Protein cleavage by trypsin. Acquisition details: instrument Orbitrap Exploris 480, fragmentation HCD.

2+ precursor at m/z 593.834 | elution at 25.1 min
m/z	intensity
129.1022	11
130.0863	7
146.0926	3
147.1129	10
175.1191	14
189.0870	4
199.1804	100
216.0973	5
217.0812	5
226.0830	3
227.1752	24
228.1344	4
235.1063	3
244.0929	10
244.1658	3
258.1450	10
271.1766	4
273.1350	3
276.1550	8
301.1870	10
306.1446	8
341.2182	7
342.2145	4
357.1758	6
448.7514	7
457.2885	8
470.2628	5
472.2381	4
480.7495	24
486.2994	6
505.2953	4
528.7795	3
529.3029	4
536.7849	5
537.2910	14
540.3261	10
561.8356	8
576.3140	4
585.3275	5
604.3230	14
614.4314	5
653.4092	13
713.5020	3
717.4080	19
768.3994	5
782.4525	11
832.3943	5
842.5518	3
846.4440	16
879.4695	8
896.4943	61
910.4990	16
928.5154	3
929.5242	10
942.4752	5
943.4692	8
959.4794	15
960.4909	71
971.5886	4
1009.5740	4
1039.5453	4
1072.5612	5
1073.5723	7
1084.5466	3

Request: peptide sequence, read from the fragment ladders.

Converting the precursor at m/z 593.834 (2+) to neutral mass gives 1185.653 Da.

y ladder, read from the C-terminal end, beginning with water plus a proton (19.018):
y1 147.1129: +128.0951 = K
y3 301.1870: +154.0741 = tentatively G + P, order unknown
y4 457.2885: +156.1015 = R
y5 604.3230: +147.0345 = M(+15.99)
y6 717.4080: +113.0850 = L/I
y7 846.4440: +129.0360 = E
y8 960.4909: +114.0469 = N
y9 1073.5723: +113.0814 = L/I
Gap between the last y ion and the whole peptide (MH+): 113.09 = L/I

b ladder, read from the N-terminal end, beginning with a proton (1.007):
b2 227.1752: +226.1679 = tentatively L/I + L/I
b3 341.2182: +114.0430 = N
b4 470.2628: +129.0446 = E

So far the sequence reads LLNELM[Oxidation]R<154.0741>K, with masses in place of the unread parts. L stands for leucine or isoleucine, which have the same mass.

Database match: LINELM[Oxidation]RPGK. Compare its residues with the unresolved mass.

The gap of 154.0741 is PG, calculated 154.074.
Calculated mass 1185.654 Da; observed 1185.653 Da.

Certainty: 0.99
What each peak is: y1-H2O = 129.1022 | y1-NH3 = 130.0863 | y1 = 147.1129 | a2 = 199.1804 | NE-CO internal = 216.0973 | NE-H2O internal = 226.0830 | b2 = 227.1752 | IN internal = 228.1344 | NE internal = 244.0929 | y3 = 301.1870 | b3 = 341.2182 | INE internal = 357.1758 | y8-CH4SO++ = 448.7514 | y4 = 457.2885 | b4 = 470.2628 | y8-NH3++ = 472.2381 | y8++ = 480.7495 | y9-CH4SO++ = 505.2953 | y9-NH3++ = 528.7795 | y9++ = 537.2910 | y5-CH4SO = 540.3261 | p-CH4SO++ = 561.8356 | y5 = 604.3230 | y6-CH4SO = 653.4092 | y6 = 717.4080 | y7-CH4SO = 782.4525 | y7 = 846.4440 | y8-CH4SO = 896.4943 | y8-H2O = 942.4752 | y8-NH3 = 943.4692 | y8 = 960.4909 | y9-CH4SO = 1009.5740 | y9 = 1073.5723